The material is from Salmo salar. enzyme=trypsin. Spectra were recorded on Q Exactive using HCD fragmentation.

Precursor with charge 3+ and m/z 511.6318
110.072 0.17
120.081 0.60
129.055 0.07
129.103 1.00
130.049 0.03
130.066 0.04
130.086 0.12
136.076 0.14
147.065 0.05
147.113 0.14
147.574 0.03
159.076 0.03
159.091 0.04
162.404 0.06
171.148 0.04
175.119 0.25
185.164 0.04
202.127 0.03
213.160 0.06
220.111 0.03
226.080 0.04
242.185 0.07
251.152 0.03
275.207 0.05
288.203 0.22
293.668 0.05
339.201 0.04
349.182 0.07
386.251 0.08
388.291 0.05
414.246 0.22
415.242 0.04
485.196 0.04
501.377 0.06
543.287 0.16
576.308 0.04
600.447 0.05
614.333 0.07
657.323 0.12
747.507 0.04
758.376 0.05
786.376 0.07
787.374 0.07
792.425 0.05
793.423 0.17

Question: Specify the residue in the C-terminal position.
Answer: Lysine, written K.

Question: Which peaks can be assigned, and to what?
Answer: 147.11: y1, 275.21: y2, 388.29: y3, 501.38: y4, 600.45: y5, 747.51: y6, 414.25: b4, 543.29: b5, 657.32: b6, 786.38: b7, 129.10: y1-H2O, 130.09: y1-NH3, 386.25: a4, 758.38: a7, 120.08: Imm-F, 787.37: b7+i

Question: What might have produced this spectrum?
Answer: RASVENEFVLLKK
Assignment confidence: 0.99